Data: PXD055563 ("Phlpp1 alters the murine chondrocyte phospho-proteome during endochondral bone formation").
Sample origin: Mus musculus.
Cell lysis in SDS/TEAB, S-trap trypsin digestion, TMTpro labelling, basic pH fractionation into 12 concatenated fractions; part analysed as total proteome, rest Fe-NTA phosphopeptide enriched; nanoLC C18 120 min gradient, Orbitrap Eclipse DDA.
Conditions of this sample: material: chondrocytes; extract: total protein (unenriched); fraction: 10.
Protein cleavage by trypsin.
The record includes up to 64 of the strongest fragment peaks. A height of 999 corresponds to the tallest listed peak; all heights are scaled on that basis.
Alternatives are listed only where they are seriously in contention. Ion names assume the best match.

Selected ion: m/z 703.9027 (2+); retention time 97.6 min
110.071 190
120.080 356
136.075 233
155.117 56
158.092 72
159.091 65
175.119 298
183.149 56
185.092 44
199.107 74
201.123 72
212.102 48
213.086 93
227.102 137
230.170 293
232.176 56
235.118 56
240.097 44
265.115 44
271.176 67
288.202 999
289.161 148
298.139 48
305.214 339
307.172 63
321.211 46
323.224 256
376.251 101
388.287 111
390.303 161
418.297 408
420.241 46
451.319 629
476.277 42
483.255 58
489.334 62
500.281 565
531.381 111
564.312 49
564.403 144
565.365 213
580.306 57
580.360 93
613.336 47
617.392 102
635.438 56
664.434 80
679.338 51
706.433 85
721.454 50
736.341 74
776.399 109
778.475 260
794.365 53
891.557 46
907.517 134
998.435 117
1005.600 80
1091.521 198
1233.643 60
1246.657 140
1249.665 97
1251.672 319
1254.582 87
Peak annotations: 175.119: y1, 288.202: y2, 500.281: y4, 418.297: b1, 531.381: b2, 907.517: b5, 158.092: y1-NH3, 271.176: y2-NH3, 483.255: y4-NH3, 390.303: a1, 120.080: imm. F, 305.214: cleaved tag
Leading candidate: [TMTpro]-LLFNDPDLR
Confidence in the match: 0.98
Mods: a TMTpro tag on the N-terminus
Molecular formula: C58[13C]7H104N14[15N]2O18
Backbone bonds with an ion: 5 of 8
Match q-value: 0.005
Probably co-isolated: [TMTpro]-IFVGGLNPEATEEK[TMTpro] [z=3] - 451.319: y1, 565.365: b2, 580.360: y2, 664.434: b3, 721.454: b4, 778.475: b5, 891.557: b6, 1005.600: b7